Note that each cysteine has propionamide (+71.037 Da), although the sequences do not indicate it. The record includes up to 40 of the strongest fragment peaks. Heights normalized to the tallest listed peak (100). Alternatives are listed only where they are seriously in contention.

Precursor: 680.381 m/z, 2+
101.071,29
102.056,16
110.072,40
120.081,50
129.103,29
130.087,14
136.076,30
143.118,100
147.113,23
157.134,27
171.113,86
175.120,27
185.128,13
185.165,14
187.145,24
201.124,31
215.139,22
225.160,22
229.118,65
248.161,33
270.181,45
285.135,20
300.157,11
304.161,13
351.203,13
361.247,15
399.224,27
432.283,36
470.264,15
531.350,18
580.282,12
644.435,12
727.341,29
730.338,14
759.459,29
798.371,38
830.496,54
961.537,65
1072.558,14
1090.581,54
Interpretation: GIVEMADLVAITK
Reliability: 99%
Close rivals: none found
Modifications: none
Chemical formula: C60H106N14O19S
Calculated mass: 1358.7479 Da
Bond coverage: 11 of 12
From protein: MMAA protein (MMAA, A6QQI8)
Position in protein: 280-292
Fragment matches: 143.118 is a2, 171.113 is b2, 961.537 is y9, 229.118 is VE internal, 1090.581 is y10, 830.496 is y8, 270.181 is b3, 432.283 is y4, 248.161 is y2, 201.124 is VE-CO internal, 129.103 is y1-H2O, 759.459 is y7, 157.134 is AI-CO internal, 399.224 is b4, 187.145 is IT-CO internal, 147.113 is y1, 215.139 is IT internal, 531.350 is y5, 102.056 is E immonium, 361.247 is y3, 130.087 is y1-NH3, 185.128 is AI internal, 644.435 is y6, 300.157 is ADL internal

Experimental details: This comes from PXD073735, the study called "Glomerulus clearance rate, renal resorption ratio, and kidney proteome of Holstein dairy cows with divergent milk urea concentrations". Species sampled: Bos taurus. Sample details: strain: German Holstein; material: kidney cortex and medulla; medium: total mixed ration, 15% crude protein. Proteins were proteolysed with trypsin. MS instrument: Q Exactive HF.